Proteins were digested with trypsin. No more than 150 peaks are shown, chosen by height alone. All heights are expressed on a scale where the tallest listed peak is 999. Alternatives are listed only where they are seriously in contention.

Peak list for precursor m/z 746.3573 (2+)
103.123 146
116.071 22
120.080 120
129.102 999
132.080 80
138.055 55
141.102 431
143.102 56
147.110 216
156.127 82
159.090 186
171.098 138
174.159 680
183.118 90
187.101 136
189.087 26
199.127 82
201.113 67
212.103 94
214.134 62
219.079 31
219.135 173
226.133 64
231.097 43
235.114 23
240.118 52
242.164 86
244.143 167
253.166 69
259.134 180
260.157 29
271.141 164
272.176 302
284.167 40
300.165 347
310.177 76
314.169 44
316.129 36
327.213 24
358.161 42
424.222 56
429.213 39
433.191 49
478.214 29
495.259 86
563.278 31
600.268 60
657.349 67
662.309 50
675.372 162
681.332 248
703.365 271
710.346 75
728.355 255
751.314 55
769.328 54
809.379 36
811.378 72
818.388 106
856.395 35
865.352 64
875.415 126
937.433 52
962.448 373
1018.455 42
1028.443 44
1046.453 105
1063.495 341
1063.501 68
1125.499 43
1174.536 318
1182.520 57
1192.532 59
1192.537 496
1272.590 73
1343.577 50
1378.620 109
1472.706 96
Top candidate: LWETSGHWANYK - firm
Mods: none; Precursor mass error: +3.9 ppm; Share of listed intensity explained: 46%; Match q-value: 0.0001; Measured neutral mass: 1490.700 Da; Stretches of unproven order: none
Marked peaks: 129.10 y1-H2O, 147.11 y1, 159.09 W immonium, 272.18 a2, 300.17 b2, 310.18 y2, 424.22 y3, 429.21 b3, 495.26 y4, 681.33 y5, 811.38 b7, 818.39 y6, 875.42 y7, 962.45 y8, 1046.45 y9-NH3, 1063.50 y9, 1174.54 y10-H2O, 1182.52 b10, 1192.54 y10, 1378.62 y11